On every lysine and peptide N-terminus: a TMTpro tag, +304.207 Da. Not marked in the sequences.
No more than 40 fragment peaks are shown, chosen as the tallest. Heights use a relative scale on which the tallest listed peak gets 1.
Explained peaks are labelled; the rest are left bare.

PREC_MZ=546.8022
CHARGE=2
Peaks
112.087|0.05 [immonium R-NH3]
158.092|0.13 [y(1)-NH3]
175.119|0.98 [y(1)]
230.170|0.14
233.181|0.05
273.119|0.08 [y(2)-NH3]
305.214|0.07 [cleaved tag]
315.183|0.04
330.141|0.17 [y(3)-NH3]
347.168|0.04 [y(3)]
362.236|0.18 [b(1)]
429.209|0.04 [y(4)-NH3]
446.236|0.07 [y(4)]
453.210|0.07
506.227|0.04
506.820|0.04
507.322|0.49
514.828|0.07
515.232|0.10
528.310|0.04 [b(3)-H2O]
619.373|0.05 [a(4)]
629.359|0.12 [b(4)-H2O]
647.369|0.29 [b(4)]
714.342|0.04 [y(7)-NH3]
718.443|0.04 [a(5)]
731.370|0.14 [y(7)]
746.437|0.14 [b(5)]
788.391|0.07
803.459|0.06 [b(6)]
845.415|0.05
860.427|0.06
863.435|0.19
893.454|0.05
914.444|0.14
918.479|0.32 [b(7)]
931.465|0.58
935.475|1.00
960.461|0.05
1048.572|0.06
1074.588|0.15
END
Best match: GPSTVGDR - 99%
PTMs: only the fixed ones | Explained intensity: 47% | Cleavages seen: 5 of 7

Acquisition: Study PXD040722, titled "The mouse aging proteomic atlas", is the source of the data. The origin of the sample is Mus musculus. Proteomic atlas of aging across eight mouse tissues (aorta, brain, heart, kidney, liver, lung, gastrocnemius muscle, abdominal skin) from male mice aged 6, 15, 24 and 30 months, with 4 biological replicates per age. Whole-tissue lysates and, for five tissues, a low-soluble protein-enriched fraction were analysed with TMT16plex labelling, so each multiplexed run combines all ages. Recorded for this sample: strain: C57BL/6J; genotype: wild type; mixed in run: ages 6, 15, 24 and 30 months. Proteolysis was carried out with trypsin. MS/MS acquired on Orbitrap Fusion Lumos.